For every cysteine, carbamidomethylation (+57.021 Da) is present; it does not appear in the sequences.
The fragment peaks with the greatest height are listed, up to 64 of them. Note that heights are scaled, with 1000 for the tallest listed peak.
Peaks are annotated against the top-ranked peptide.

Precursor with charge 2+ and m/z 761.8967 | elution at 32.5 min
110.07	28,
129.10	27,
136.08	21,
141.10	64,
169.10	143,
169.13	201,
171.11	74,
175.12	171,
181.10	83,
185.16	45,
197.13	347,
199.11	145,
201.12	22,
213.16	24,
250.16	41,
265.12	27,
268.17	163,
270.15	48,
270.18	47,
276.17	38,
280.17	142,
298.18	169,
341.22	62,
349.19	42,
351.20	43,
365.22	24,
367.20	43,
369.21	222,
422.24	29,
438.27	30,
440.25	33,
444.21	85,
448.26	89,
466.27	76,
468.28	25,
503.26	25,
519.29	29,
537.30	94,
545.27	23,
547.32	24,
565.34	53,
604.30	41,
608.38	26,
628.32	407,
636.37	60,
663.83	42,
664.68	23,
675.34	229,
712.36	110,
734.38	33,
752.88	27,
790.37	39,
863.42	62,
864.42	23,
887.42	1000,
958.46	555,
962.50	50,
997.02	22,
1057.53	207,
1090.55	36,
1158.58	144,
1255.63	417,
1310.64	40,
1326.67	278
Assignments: int PA-CO 141.10; int PA 169.10; a(2) 169.13; int VA 171.11; y(1) 175.12; int PT-H2O 181.10; b(2) 197.13; int PT 199.11; int TV 201.12; b(3)-H2O 250.16; b(3) 268.17; int PTV-H2O 280.17; int PTV 298.18; b(4) 365.22; int PAPT 367.20; int APTV 369.21; a(5) 438.27; y(9)++ 444.21; b(5)-H2O 448.26; b(5) 466.27; y(5) 503.26; int PAPTVA 537.30; b(6)-H2O 547.32; b(6) 565.34; y(6) 604.30; a(7) 608.38; y(13)++ 628.32; b(7) 636.37; y(14)++ 663.83; y(7) 675.34; y(15)++ 712.36; y(8) 790.37; y(9) 887.42; y(10) 958.46; y(11) 1057.53; y(12) 1158.58; y(13) 1255.63; y(14) 1326.67
Peptide: VPAPTVAPDATGGVDR
Match confidence: secure, 99%
PTMs: none
Formula: C65H107N19O23
Calculated mass: 1521.7787 Da
Bond coverage: 12 of 15
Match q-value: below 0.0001
From protein: NADH-quinone oxidoreductase chain M (NADH dehydrogenase I, chain M) (NDH-1, chain M) (nuoM, Q0RRV6)
Species: Frankia alni
Precursor neutral mass: 1521.779 Da
Stretches of unproven order: G12-D15

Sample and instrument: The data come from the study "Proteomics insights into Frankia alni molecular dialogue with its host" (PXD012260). This sample is of Frankia alni ACN14a origin. Sample conditions: strain: ACN14a. The peptides come from proteins digested with trypsin. Instrument: Q Exactive.